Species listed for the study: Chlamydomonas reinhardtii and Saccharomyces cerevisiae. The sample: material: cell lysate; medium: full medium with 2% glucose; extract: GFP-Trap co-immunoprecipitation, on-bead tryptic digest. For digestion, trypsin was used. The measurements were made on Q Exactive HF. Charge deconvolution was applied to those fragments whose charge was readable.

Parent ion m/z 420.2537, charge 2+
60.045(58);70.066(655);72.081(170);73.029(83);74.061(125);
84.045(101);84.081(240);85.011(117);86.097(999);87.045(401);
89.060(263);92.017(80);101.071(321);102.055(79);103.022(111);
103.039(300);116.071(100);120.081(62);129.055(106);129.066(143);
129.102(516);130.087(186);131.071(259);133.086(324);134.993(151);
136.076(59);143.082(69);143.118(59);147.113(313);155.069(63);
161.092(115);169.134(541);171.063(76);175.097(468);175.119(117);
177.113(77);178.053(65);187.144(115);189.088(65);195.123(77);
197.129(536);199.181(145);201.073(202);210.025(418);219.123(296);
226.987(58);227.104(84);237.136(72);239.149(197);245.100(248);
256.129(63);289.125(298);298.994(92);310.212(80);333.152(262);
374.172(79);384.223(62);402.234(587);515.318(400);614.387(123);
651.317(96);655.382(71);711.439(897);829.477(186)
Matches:
1. GAPVIPSAK (99%)
Mods: none | Chemical formula: C38H66N10O11 | Backbone bonds with an ion: 5 of 8 | Specificity: one end was not made by the enzyme | Stretches of unproven order: G1-A2, P6-A8
Peak identities: [(147.113, "y1"), (402.234, "y4"), (515.318, "y5"), (614.387, "y6"), (711.439, "y7"), (129.066, "b2"), (129.102, "y1-H2O"), (130.087, "y1-NH3"), (384.223, "y4-H2O"), (101.071, "a2"), (256.129, "int(PSA)"), (310.212, "int(PVI)"), (60.045, "imm. S"), (70.066, "imm. P"), (72.081, "imm. V"), (84.081, "imm. K-NH3"), (86.097, "imm. L/I")]